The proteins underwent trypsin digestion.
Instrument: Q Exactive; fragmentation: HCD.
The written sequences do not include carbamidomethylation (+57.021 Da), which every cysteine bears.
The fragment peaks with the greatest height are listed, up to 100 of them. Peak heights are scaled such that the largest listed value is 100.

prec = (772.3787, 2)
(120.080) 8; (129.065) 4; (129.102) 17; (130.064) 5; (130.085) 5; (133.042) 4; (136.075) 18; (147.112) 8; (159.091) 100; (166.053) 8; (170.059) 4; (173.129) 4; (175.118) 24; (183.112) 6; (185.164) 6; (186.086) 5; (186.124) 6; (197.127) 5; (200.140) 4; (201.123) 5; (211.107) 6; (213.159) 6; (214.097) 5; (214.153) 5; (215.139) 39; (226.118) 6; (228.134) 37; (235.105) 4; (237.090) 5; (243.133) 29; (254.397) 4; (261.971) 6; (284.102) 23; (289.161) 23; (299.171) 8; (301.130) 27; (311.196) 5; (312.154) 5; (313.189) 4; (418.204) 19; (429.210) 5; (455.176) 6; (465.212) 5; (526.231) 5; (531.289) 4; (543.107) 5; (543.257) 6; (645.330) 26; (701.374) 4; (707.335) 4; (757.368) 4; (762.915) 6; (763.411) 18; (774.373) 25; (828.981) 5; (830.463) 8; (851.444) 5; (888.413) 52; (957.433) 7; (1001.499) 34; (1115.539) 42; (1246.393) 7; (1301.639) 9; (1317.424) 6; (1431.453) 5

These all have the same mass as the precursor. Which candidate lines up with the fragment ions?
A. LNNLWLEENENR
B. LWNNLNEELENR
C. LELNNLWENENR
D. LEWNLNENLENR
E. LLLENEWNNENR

Pick D, LEWNLNENLENR. Totals of matched b and y ions: 4 for A, 4 for B, 5 for C, 12 for D and 3 for E.

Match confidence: firm
Annotated peaks:
175.12: y1
289.16: y2
418.20: y3
531.29: y4
645.33: y5
774.37: y6
888.41: y7
1001.50: y8
1115.54: y9
243.13: b2
429.21: b3
543.26: b4
526.23: b4-NH3
215.14: a2
200.14: NL-CO internal
228.13: NL internal
301.13: WN internal
159.09: W immonium